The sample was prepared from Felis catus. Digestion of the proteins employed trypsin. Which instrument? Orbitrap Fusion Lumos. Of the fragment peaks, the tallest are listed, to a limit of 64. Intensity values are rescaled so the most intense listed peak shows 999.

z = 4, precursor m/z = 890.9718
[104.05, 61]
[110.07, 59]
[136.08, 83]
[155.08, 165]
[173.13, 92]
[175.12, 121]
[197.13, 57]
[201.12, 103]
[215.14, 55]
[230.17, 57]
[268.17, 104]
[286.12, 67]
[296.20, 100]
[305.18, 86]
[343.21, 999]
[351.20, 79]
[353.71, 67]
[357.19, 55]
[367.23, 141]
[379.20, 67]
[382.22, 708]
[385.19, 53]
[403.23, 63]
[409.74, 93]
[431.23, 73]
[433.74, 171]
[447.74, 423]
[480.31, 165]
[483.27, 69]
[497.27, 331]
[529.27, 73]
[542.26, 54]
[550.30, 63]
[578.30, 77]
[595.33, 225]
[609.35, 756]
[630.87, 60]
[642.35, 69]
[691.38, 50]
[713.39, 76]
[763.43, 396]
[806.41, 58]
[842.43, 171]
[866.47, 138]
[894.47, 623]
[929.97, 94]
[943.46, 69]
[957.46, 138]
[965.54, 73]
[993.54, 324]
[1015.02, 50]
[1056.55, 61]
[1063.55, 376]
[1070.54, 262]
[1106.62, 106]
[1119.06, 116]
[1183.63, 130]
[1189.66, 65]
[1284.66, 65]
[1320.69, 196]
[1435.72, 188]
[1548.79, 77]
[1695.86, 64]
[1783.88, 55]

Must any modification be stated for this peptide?
Yes, specifically a TMT 6/10/11-plex tag on the N-terminus.

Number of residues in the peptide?
Peptide length = 30 residues.

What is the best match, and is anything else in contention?
1) [TMT6plex]-HLEPGMVLTVEPGIYFIDHLLDEALADPAR [very high, 99%]

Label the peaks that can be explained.
175.12  y1
343.21  y3
529.27  y5
642.35  y6
713.39  y7
842.43  y8
957.46  y9
1070.54  y10
1183.63  y11
1320.69  y12
1435.72  y13
1548.79  y14
1695.86  y15
929.97  y16^2
1015.02  y18^2
1063.55  y19^2
1284.66  y23^2
367.23  b1
480.31  b2
609.35  b3
305.18  b3^2
353.71  b4^2
763.43  b5
382.22  b5^2
894.47  b6
447.74  b6^2
993.54  b7
497.27  b7^2
1106.62  b8
1119.06  y20-H2O^2
1189.66  b9-H2O
595.33  b9-H2O^2
866.47  a6
965.54  a7
155.08  int PG
173.13  int TV-CO
197.13  int LT-H2O
201.12  int TV
215.14  int LT
268.17  int PGI
286.12  int PGM
385.19  int PGMV
431.23  int PGIY
578.30  int PGIYF
691.38  int PGIYFI
104.05  immonium M
110.07  immonium H
136.08  immonium Y
230.17  cleaved tag

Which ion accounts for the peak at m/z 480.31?
m/z 480.31 is labelled b2, which refers to the first 2 residues (HL), charge 1+.

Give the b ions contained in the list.
b1, b2, b3, b4, b5, b6, b7 and b8.

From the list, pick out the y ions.
y1, y3, y5, y6, y7, y8, y9, y10, y11, y12, y13, y14, y15, y16, y18, y19 and y23.

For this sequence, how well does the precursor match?
A theoretical m/z of 890.9720 puts the error at -0.2 ppm.